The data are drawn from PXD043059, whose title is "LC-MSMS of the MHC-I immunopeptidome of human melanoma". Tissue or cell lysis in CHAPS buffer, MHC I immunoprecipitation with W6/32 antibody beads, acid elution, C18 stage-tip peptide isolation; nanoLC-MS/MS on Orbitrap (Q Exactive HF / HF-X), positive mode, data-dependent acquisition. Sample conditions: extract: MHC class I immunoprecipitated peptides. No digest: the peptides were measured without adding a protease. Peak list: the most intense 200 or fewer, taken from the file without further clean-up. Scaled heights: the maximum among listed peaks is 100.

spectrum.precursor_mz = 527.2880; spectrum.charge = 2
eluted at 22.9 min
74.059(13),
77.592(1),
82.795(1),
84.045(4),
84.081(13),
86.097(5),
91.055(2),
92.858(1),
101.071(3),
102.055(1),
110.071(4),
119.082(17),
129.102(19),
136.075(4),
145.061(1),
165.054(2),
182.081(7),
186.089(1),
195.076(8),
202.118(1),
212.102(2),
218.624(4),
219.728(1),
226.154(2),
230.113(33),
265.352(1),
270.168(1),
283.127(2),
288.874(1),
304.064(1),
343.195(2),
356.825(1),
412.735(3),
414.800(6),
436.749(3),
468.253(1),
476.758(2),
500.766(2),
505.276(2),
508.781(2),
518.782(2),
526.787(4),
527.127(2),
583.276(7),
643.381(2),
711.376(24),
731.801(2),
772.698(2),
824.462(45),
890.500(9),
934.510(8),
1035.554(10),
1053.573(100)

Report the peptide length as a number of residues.
9 residues long.

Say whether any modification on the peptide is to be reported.
No, none.

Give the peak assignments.
m/z 182.081: y1 +Y
m/z 283.127: y2 +T
m/z 583.276: y5 +RGS
m/z 711.376: y6 +K
m/z 824.462: y7 +I
m/z 412.735: y7++
m/z 476.758: y8++ +Q
m/z 230.113: b2 +TQ
m/z 343.195: b3 +I
m/z 436.749: b8++
m/z 934.510: y8-H2O
m/z 468.253: y8-NH3++
m/z 212.102: b2-H2O
m/z 74.059: a1
m/z 202.118: a2
m/z 518.782: parent-NH3++
m/z 145.061: int(GS)
m/z 84.045: imm(Q-NH3)
m/z 84.081: imm(K-NH3)
m/z 86.097: imm(L/I)
m/z 101.071: imm(Q)
m/z 136.075: imm(Y)

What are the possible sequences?
TQIKRGSTY (0.99)

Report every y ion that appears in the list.
y1, y2, y5, y6, y7 and y8.

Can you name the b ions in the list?
b2, b3 and b8.

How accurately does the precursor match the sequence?
By calculation the m/z is 527.2880, which means an error of 0.0 ppm.